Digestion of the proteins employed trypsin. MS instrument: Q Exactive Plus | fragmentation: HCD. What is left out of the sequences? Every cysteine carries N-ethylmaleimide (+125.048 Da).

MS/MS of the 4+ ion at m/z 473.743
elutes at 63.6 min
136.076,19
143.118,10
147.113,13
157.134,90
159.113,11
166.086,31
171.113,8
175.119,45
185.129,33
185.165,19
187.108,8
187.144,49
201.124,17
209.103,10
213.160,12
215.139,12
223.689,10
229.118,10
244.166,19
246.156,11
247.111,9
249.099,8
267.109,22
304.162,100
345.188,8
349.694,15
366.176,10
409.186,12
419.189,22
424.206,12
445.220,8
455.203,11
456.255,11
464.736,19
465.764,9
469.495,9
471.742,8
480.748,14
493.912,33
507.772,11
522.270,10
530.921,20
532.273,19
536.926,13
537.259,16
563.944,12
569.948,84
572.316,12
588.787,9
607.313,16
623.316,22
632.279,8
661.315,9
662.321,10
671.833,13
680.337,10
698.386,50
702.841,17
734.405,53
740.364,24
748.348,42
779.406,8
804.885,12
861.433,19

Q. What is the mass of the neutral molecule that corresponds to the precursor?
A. The calculation (m/z − 1.00728) × 4 returns 1890.943 Da.

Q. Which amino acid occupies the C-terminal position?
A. Arginine (R)

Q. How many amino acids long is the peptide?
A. The peptide is 16 residues long.

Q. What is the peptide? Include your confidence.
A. ALVEHEHSKLSEIDER, probability 99%

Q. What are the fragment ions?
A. 175.119 y1, 304.162 y2, 419.189 y3, 532.273 y4, 661.315 y5, 748.348 y6, 861.433 y7, 607.313 y10(2+), 671.833 y11(2+), 740.364 y12(2+), 493.912 y12(3+), 804.885 y13(2+), 536.926 y13(3+), 569.948 y14(3+), 185.129 b2, 157.134 a2, 185.165 internal-LV-CO, 201.124 internal-LS, 213.160 internal-LV, 229.118 internal-VE, 249.099 internal-EH-H2O, 267.109 internal-EH, 366.176 internal-VEH, 537.259 y13(3+) 13C

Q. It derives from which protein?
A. Sterile20-like kinase, isoform B (Slik, Q9W179), residues 1261 to 1276 (shared; other genes: 1).

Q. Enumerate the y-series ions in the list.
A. y1, y2, y3, y4, y5, y6, y7, y10, y11, y12, y13 and y14.

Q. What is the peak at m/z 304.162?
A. At m/z 304.162 the ion is y2, which denotes the last 2 residues (ER), charge 1+.

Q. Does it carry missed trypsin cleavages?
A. The count is 1, after K9.